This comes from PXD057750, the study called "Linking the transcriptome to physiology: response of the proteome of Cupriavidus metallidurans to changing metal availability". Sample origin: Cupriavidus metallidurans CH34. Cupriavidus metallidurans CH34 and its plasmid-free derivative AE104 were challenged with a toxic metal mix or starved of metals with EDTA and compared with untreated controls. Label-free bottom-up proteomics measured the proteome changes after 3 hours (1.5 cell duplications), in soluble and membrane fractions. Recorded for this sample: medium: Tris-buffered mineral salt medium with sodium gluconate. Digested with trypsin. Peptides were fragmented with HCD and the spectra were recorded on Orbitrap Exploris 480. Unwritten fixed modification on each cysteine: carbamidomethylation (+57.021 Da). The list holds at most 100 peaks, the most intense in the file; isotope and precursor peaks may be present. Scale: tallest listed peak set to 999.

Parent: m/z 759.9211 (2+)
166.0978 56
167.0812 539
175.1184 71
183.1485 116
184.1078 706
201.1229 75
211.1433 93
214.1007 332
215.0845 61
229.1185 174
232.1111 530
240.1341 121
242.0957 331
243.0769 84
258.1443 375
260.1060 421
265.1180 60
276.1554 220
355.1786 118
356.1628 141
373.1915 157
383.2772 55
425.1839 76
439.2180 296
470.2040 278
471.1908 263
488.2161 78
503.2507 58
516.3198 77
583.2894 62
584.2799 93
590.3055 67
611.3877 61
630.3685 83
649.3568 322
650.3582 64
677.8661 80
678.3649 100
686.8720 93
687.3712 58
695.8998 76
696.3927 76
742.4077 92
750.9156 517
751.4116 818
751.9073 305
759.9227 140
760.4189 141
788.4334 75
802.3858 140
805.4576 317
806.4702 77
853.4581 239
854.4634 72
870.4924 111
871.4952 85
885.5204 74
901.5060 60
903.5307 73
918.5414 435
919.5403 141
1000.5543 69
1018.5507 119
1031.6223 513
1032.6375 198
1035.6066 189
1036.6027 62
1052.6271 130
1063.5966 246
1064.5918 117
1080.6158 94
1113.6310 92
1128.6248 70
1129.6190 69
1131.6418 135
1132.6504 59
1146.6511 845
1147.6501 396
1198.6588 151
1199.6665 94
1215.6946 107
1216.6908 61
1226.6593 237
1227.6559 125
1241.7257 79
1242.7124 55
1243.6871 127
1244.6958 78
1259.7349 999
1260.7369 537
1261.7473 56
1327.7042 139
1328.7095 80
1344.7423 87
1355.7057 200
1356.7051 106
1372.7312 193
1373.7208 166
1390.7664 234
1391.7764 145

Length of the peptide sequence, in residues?
Length: 12 residues.

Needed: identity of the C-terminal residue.
Lysine, written K.

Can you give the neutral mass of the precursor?
Result 1517.828 Da; calc: (m/z − 1.00728) × 2.

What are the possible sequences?
QMLDLLRPIYEK
P(correct): 0.99

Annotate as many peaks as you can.
276.16 = y2; 439.22 = y3; 649.36 = y5; 805.46 = y6; 918.54 = y7; 1031.62 = y8; 516.32 = y8++; 1146.65 = y9; 1259.73 = y10; 630.37 = y10++; 1390.77 = y11; 695.90 = y11++; 260.11 = b2; 373.19 = b3; 488.22 = b4; 870.49 = b7; 1080.62 = b9; 1243.69 = b10; 1372.73 = b11; 686.87 = b11++; 258.14 = y2-H2O; 788.43 = y6-NH3; 901.51 = y7-NH3; 1241.73 = y10-H2O; 1242.71 = y10-NH3; 242.10 = b2-H2O; 243.08 = b2-NH3; 355.18 = b3-H2O; 356.16 = b3-NH3; 470.20 = b4-H2O; 471.19 = b4-NH3; 583.29 = b5-H2O; 584.28 = b5-NH3; 853.46 = b7-NH3; 1063.60 = b9-NH3; 1226.66 = b10-NH3; 1355.71 = b11-NH3; 677.87 = b11-H2O++; 678.36 = b11-NH3++; 232.11 = a2; 1052.63 = a9; 1215.69 = a10; 1344.74 = a11; 750.92 = precursor-H2O++; 751.41 = precursor-NH3++; 759.92 = precursor++; 183.15 = int(PI-CO); 201.12 = int(LD-CO); 211.14 = int(PI); 229.12 = int(LD); 383.28 = int(LLR); 503.25 = int(PIYE); 650.36 = y5 M+1; 687.37 = b11++ M+1; 751.91 = precursor-NH3++ M+1; 760.42 = precursor++ M+1; 854.46 = b7-NH3 M+1; 871.50 = b7 M+1; 919.54 = y7 M+1; 1064.59 = b9-NH3 M+1; 1147.65 = y9 M+1; 1216.69 = a10 M+1; 1227.66 = b10-NH3 M+1; 1244.70 = b10 M+1; 1260.74 = y10 M+1; 1261.75 = y10 M+2; 1356.71 = b11-NH3 M+1; 1391.78 = y11 M+1

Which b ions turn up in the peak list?
b2, b3, b4, b7, b9, b10 and b11.

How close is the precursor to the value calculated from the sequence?
Calculated m/z: 759.9211; error: 0.0 ppm.

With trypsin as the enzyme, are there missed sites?
Missed sites: 0.

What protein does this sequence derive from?
S-adenosylmethionine synthase (metK, Q1LS34), residues 345 to 356.